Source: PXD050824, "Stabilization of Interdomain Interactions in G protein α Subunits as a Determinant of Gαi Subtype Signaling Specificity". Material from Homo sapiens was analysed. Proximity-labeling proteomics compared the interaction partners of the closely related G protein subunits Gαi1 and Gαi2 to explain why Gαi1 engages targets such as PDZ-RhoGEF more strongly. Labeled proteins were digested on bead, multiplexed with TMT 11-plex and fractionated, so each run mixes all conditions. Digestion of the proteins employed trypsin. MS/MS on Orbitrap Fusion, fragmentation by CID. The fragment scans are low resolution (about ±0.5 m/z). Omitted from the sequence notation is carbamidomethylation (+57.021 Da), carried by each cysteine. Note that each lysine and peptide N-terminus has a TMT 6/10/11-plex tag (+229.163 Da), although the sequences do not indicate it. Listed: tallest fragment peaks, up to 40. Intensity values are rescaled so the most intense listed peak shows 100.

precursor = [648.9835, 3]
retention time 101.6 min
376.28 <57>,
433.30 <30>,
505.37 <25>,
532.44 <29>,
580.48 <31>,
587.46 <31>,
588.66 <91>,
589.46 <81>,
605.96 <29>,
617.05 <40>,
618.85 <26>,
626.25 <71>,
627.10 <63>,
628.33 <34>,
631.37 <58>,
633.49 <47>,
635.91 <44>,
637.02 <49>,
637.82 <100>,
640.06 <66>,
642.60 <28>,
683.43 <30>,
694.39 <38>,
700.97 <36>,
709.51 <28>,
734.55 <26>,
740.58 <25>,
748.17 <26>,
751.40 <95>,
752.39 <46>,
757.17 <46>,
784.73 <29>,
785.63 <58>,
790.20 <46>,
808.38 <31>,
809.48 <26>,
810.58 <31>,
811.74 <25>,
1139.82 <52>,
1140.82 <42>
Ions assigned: 376.28 = y4; 433.30 = y5; 580.48 = y6; 694.39 = y8; 751.40 = y9; 700.97 = y16++; 626.25 = b13++; 683.43 = b15++; 757.17 = b16++; 785.63 = b17++; 532.44 = b11-H2O++; 748.17 = b16-H2O++; 752.39 = y9 M+1
Leading candidate: GGSGGGFSASSLGGGFGGGSR (90%)
Modifications: only the fixed ones | Calculated monoisotopic mass: 1943.9289 Da | Precursor mass error: -0.1 ppm | Cleavages seen: 6 of 20 | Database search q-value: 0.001 | Precursor neutral mass: 1943.929 Da